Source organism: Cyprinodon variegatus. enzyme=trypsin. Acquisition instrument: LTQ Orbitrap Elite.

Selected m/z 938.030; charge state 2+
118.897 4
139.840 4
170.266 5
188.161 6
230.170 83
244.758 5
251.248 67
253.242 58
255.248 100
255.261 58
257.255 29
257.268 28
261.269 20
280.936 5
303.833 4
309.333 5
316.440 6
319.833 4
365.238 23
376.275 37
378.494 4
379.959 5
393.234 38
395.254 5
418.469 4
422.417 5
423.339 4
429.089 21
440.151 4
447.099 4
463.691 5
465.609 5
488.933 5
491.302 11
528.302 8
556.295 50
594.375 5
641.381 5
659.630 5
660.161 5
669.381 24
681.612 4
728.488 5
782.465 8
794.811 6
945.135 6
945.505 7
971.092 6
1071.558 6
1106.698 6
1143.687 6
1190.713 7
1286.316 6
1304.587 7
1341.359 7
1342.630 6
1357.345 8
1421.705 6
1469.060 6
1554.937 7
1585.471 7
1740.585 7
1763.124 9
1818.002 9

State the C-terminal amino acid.
Lysine, i.e. K.

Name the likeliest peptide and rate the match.
[TMT6plex]-YYILSSDTIVDK[TMT6plex]
Confidence: 99%

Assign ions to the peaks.
376.275 y1; 491.302 y2; 393.234 b1; 556.295 b2; 669.381 b3; 782.465 b4; 1071.558 b7; 365.238 a1; 528.302 a2; 641.381 a3; 230.170 cleaved tag

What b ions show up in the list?
b1, b2, b3, b4 and b7.

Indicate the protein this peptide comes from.
Heterogeneous nuclear ribonucleoprotein Ub (A0A3Q2CDJ7), residues 422 to 433 (shared; other genes: 3).